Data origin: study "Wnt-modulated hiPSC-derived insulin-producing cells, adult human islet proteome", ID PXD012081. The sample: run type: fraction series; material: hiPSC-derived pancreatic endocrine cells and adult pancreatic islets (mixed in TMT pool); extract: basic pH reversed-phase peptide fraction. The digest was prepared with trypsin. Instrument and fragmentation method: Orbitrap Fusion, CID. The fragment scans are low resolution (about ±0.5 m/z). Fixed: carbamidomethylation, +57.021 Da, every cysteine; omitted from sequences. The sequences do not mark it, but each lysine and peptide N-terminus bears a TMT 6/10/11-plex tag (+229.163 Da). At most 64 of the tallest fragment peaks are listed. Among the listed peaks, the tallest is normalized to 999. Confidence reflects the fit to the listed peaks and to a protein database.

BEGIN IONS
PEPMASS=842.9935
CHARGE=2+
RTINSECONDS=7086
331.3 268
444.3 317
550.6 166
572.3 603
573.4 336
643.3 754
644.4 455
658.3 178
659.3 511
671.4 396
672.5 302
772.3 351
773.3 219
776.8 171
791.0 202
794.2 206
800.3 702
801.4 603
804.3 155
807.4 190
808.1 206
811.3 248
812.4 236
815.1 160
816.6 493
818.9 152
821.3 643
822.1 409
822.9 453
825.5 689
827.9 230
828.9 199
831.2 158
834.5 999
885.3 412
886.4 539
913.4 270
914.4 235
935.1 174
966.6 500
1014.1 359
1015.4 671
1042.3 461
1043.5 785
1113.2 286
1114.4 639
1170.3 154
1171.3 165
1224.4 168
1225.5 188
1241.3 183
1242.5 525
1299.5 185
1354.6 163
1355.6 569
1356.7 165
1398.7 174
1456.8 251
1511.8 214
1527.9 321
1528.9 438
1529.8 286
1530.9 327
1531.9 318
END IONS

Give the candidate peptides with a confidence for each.
TLQVELEGAQVLR [99%]

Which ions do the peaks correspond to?
643.3 = y6; 772.3 = y7; 885.3 = y8; 1014.1 = y9; 1241.3 = y11; 1354.6 = y12; 331.3 = b1; 444.3 = b2; 572.3 = b3; 671.4 = b4; 800.3 = b5; 913.4 = b6; 1042.3 = b7; 1170.3 = b9; 773.3 = y7 13C

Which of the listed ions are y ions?
y6, y7, y8, y9, y11 and y12.